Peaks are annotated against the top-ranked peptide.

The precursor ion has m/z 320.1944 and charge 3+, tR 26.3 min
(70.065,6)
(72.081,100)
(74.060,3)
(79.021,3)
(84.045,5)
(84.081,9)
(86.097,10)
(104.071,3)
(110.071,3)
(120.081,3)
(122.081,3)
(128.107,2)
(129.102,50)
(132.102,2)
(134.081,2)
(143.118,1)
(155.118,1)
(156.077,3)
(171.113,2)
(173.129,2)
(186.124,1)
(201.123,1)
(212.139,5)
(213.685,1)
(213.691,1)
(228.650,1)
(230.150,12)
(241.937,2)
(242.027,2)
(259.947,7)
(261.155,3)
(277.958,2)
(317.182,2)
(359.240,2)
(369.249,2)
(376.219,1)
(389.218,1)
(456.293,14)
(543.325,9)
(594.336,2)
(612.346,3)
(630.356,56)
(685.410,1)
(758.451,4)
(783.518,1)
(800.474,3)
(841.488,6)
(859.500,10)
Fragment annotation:
132.102 → y1
359.240 → y3
456.293 → y4
228.650 → y4²⁺
543.325 → y5
630.356 → y6
758.451 → y7
859.500 → y8
201.123 → b2
612.346 → y6-H2O
841.488 → y8-H2O
173.129 → a2
212.139 → internal TK-H2O
230.150 → internal TK
317.182 → internal TKS
70.065 → imm(P)
72.081 → imm(V)
74.060 → imm(T)
84.081 → imm(K-NH3)
86.097 → imm(L/I)
Putative IDs:
#1 VTKSSPRAL	99%
PTMs: none; Precursor error: +0.7 ppm; Intensity explained: 70%; Source protein: FH1/FH2 domain-containing protein 1 (FHOD1, Q9Y613); Position in protein: 1115-1123; Taxon: Homo sapiens; Observed mass: 957.561 Da

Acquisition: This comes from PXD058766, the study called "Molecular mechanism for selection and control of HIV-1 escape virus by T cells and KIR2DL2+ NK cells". The study covers Homo sapiens and Human immunodeficiency virus 1. Experimental condition: strain: CD4.221-C*12:02; material: B lymphoblastoid cells; treatment: HIV-1 NL4-3 PolV472A infection; genotype: virus Pol V472A mutant; time: 3 days post infection; extract: HLA class I peptides (W6/32 immunoprecipitation); fraction: odd fraction pool. Digestion enzyme: none used. Which instrument? Q Exactive HF.